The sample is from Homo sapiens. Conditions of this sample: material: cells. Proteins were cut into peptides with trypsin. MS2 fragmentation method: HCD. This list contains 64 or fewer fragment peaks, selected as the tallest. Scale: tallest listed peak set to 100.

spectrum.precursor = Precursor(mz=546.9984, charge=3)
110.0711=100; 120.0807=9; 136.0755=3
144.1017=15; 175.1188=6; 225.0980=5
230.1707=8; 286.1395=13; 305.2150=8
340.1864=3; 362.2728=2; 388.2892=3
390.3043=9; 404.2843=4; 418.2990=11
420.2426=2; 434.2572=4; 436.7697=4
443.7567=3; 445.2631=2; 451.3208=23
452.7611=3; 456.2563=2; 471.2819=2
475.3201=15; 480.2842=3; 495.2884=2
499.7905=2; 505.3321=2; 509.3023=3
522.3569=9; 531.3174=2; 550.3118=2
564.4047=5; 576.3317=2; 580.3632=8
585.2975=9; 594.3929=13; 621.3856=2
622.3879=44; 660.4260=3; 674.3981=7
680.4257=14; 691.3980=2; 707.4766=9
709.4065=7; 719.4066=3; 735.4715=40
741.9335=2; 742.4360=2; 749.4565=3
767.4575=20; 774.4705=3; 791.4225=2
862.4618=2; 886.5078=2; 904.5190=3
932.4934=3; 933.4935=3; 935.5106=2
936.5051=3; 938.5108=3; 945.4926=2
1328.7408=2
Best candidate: [TMTpro]-LGFLHSGTAK[TMTpro]
Certainty: 99%
Modified residues: a TMTpro tag on the N-terminus and a TMTpro tag on K10 | Chemical formula: C63[13C]14H125N15[15N]4O19 | Mass error: -1.0 ppm | Explained intensity: 70% | Backbone bonds with an ion: 8 of 9 | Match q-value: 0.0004 | From protein: Cellular tumor antigen p53 (TP53, P04637)
Interpreted peaks: imm. H 110.07, imm. F 120.08, internal-HS 225.10, cleaved tag 305.22, a_1+ 390.30, b_1+ 418.30, b_5++ 436.77, y_6-H2O++ 443.76, y_1+ 451.32, y_6++ 452.76, b_6-H2O++ 471.28, b_2+ 475.32, b_6++ 480.28, b_7-H2O++ 499.79, y_2-NH3+ 505.33, y_7++ 509.30, y_2+ 522.36, b_8-H2O++ 550.31, a_3+ 594.39, b_3+ 622.39, y_4+ 680.43, a_4+ 707.48, b_4+ 735.47, y_5+ 767.46, y_6-H2O+ 886.51, y_6+ 904.52